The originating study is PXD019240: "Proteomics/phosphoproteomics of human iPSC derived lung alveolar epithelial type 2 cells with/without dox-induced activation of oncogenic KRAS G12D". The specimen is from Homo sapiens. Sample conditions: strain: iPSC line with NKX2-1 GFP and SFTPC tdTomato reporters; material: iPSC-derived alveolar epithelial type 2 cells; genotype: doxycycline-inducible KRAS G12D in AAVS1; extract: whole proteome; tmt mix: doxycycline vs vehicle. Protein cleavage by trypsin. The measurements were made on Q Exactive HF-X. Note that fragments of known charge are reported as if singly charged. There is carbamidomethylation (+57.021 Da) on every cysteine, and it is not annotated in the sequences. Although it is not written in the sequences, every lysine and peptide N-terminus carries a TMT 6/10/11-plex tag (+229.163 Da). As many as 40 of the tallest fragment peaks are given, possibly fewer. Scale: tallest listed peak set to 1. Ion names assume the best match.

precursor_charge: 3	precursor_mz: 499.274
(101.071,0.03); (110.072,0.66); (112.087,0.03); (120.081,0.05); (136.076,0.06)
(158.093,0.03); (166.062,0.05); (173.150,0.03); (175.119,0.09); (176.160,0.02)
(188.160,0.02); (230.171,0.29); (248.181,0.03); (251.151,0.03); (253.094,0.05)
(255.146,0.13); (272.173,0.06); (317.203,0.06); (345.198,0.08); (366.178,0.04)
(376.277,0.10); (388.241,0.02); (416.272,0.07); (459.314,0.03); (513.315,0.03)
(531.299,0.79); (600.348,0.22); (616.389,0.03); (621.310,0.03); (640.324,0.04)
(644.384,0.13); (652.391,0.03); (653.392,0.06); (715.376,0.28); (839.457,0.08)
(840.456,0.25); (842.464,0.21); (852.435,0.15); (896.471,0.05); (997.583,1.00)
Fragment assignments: 175.12: y1, 272.17: y2, 513.32: y4, 600.35: y5, 715.38: y6, 852.44: y7, 317.20: b1, 416.27: b2, 531.30: b3, 644.38: b4, 896.47: b6, 158.09: y1-NH3, 255.15: y2-NH3, 616.39: a4, 251.15: IH internal, 253.09: HD internal, 366.18: DIH internal, 101.07: imm Q, 110.07: imm H, 112.09: imm R-NH3, 230.17: tag ion
Proposed peptide: SVDIHDSIQPR (firm)
PTMs: only the fixed ones; Monoisotopic mass: 1494.7993 Da; Cleavages seen: 9 of 10; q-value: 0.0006; From protein: Brefeldin A-inhibited guanine nucleotide-exchange protein 1 (ARFGEF1, Q9Y6D6); Organism: Homo sapiens; Measured neutral mass: 1494.800 Da; Order not fixed by the main ion series: I8-Q9